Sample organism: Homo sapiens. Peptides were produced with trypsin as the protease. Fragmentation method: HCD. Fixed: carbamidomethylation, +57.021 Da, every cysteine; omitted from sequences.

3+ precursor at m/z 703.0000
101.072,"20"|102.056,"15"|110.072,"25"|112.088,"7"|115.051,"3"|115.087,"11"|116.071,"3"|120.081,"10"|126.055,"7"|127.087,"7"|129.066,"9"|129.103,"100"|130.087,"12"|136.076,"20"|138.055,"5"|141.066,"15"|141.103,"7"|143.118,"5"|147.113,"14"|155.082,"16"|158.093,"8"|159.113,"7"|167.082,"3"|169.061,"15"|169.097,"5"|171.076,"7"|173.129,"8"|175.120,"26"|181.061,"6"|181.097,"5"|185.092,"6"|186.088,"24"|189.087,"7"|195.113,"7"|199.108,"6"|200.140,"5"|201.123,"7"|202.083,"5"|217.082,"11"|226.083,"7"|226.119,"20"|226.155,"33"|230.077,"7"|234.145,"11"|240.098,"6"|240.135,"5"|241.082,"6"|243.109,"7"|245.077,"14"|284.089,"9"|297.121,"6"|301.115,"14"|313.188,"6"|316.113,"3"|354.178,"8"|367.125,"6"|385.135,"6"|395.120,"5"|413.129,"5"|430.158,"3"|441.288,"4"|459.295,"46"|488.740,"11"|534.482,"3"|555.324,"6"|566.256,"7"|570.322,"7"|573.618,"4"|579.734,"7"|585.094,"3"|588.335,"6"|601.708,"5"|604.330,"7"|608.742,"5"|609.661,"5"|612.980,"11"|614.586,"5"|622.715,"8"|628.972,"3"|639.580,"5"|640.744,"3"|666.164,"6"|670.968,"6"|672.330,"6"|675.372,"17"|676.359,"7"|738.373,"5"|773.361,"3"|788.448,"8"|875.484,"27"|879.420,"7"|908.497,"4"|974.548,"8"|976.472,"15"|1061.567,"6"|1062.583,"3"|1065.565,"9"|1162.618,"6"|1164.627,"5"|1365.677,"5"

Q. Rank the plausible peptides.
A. ANDEANQSDTSVSLSEPKSK
Est. probability: 99%
Could also be: nothing close

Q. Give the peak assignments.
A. 147.113 = y1; 234.145 = y2; 459.295 = y4; 588.335 = y5; 675.372 = y6; 788.448 = y7; 875.484 = y8; 974.548 = y9; 1162.618 = y11; 186.088 = b2; 301.115 = b3; 430.158 = b4; 129.103 = y1-H2O; 130.087 = y1-NH3; 441.288 = y4-H2O; 570.322 = y5-H2O; 738.373 = y14-NH3 2+; 169.061 = b2-NH3; 284.089 = b3-NH3; 413.129 = b4-NH3; 158.093 = a2; 313.188 = internal PKS; 316.113 = internal DEA; 101.072 = immonium Q; 102.056 = immonium E

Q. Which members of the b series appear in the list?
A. b2, b3 and b4.

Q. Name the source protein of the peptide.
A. Centrosomal protein 43 (CEP43, O95684), residues 195 to 214.